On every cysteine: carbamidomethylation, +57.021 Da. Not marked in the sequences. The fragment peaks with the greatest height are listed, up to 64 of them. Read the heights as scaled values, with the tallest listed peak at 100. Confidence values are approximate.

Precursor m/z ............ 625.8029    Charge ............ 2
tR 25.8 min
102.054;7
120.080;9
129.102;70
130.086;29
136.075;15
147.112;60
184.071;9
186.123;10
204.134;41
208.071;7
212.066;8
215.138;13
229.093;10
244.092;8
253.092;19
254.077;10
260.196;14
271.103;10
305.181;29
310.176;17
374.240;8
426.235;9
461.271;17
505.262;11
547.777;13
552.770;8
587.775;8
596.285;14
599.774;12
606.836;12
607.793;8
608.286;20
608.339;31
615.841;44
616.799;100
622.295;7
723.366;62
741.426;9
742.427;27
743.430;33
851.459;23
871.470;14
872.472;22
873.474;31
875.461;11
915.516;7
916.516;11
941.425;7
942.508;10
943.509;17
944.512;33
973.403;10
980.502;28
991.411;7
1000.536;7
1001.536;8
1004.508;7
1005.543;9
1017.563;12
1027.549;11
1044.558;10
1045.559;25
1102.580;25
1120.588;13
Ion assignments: {"E immonium": 102.05, "F immonium": 120.08, "y1-H2O": 129.10, "y1-NH3": 130.09, "y1": 147.11, "b2-H2O": 253.09, "b2-NH3": 254.08, "y2": 260.20, "b2": 271.10, "y3": 374.24, "y7++": 426.24, "y4": 461.27, "y9++": 547.78, "y5": 608.34, "p-H2O++": 616.80, "y6": 723.37, "y7": 851.46, "b8-H2O": 973.40, "y8": 980.50, "b8": 991.41}
Suggested sequence: [Acetyl]-NNEKDFSNLK - 0.90
Modifications: acetylation on the N-terminus
Elemental formula: C53H83N15O20
Calculated mass: 1249.5939 Da
Error: -2.1 ppm
Share of listed intensity explained: 44%
Cleavages seen: 9 of 9
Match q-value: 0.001
Observed mass: 1249.591 Da
Residues the ladder does not order: none

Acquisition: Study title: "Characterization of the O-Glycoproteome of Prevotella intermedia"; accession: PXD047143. Sample: Prevotella intermedia ATCC 25611 = DSM 20706. The protein sample was treated with trypsin for digestion. MS instrument: Orbitrap Fusion Lumos.